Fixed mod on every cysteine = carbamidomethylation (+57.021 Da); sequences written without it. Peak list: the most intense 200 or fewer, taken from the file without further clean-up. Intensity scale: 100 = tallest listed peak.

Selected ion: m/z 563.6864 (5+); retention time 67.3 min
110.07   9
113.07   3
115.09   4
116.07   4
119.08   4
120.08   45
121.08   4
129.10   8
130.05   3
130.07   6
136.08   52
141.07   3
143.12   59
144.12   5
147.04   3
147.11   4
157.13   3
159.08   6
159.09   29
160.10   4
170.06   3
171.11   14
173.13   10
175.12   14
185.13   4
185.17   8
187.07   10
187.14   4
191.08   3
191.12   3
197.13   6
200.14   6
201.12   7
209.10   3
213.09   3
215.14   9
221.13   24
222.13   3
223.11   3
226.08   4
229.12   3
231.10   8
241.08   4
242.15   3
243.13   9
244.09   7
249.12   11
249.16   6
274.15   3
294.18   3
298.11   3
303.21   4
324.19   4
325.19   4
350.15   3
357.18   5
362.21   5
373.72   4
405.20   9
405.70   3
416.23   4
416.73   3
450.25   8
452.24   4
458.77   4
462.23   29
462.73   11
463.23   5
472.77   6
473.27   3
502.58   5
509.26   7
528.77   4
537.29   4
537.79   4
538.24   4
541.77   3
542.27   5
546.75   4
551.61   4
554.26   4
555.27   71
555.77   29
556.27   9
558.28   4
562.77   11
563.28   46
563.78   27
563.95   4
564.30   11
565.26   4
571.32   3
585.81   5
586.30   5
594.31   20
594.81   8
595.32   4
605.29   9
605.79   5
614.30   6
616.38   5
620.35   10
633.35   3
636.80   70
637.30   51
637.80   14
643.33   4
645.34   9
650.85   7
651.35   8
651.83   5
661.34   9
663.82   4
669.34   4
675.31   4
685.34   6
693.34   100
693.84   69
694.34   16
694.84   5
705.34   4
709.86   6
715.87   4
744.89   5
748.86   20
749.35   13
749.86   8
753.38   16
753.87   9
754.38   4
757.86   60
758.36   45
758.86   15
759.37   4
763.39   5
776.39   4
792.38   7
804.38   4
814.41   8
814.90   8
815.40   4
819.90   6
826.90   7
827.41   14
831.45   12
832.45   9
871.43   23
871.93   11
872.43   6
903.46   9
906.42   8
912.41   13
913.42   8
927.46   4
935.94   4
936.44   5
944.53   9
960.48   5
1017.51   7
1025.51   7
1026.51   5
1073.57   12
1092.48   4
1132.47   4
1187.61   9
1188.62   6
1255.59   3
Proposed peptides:
1) GIIQHAPNLENIELYWNSYNNRR - almost certain, 99%
Molecular formula: C125H188N38O37
Explained intensity: 61%
Bonds covered: 13 of 22
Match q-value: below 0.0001
Source protein: Protein NDRG2 (Ndrg2, Q9QYG0)
Location: 219-241
Taxon: Mus musculus
Ion assignments:
693.34  y10++
555.27  y8++
636.80  y9++
693.84  y10++ isotope
757.86  y11++
143.12  a2
136.08  imm(Y)
637.30  y9++ isotope
758.36  y11++ isotope
462.23  y7++
159.09  imm(W)
555.77  y8++ isotope
871.43  y13++
748.86  y11-H2O++
594.31  b11++
694.34  y10++ 2nd isotope
758.86  y11++ 2nd isotope
175.12  y1
637.80  y9++ 2nd isotope
171.11  b2
831.45  b8
1073.57  b10
462.73  y7++ isotope
871.93  y13++ isotope
620.35  b6
405.20  y6++
1187.61  b11
944.53  b9
556.27  y8++ 2nd isotope
110.07  imm(H)
215.14  internal LE-CO
832.45  b8 isotope
243.13  internal LE
651.35  b12++ isotope
906.42  y7-NH3
814.41  y12++
594.81  b11++ isotope
650.85  b12++
244.09  internal EN
792.38  y6-NH3
1188.62  b11 isotope
872.43  y13++ 2nd isotope
472.77  b9++
357.18  internal NLE
936.44  y14++ isotope
144.12  a2 isotope
463.23  y7++ 2nd isotope
542.27  y4-NH3
694.84  y10++ 3rd isotope
935.94  y14++
325.19  internal PNL
705.34  y5-NH3
160.10  imm(W) isotope
226.08  internal EN-H2O
546.75  y8-NH3++
537.29  b10++
537.79  b10++ isotope
473.27  b9++ isotope
350.15  internal YW
242.15  internal IQ
405.70  y6++ isotope
209.10  internal HA

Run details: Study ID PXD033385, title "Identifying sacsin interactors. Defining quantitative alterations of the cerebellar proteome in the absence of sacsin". The study covers Homo sapiens and Mus musculus. Sample details: strain: C57BL/6; material: cerebellum; genotype: Sacs knockout; extract: whole tissue lysate (8 M urea); method: Orbitrap Exploris 480. Cleavage enzyme: trypsin. Dissociation method: HCD.